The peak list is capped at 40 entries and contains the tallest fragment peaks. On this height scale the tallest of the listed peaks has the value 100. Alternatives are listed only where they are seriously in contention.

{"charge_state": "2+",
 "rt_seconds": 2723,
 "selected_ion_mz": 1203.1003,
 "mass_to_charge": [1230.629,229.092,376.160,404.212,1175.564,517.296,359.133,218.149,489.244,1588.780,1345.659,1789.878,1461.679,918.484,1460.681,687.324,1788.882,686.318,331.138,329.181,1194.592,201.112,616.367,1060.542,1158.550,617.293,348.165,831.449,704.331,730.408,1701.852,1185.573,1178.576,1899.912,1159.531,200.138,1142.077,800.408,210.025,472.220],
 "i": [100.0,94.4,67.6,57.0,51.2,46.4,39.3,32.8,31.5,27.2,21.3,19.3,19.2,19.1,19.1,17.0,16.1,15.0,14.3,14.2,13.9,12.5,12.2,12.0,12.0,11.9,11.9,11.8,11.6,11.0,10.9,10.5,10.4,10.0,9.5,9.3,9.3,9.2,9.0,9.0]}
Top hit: [Carbamidomethyl]-NGFIQSLKDDPSQSTNVLGEAK [0.70]
Precursor neutral mass: 2404.186 Da
Ion assignments:
200.138	y2-18
218.149	y2
229.092	b2
329.181	y3-18
348.165	a3
359.133	b3-17
376.160	b3
404.212	y4
472.220	b4-17
489.244	b4
517.296	y5
616.367	y6
617.293	b5
686.318	b6-18
704.331	b6
730.408	y7
831.449	y8
918.484	y9
1060.542	b9
1158.550	b10-17
1175.564	b10
1194.592	precursor-17^2
1230.629	y12
1345.659	y13
1460.681	y14
1461.679	y14 13C
1588.780	y15
1701.852	y16
1788.882	y17
1789.878	y17 13C
1899.912	y18-17

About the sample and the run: Sample species: Mus musculus. Conditions of this sample: extract: anti-Kv1.2 immunoprecipitate (CHAPS-solubilised). Peptides were generated by digestion with trypsin. Note that the instrument was Q Exactive.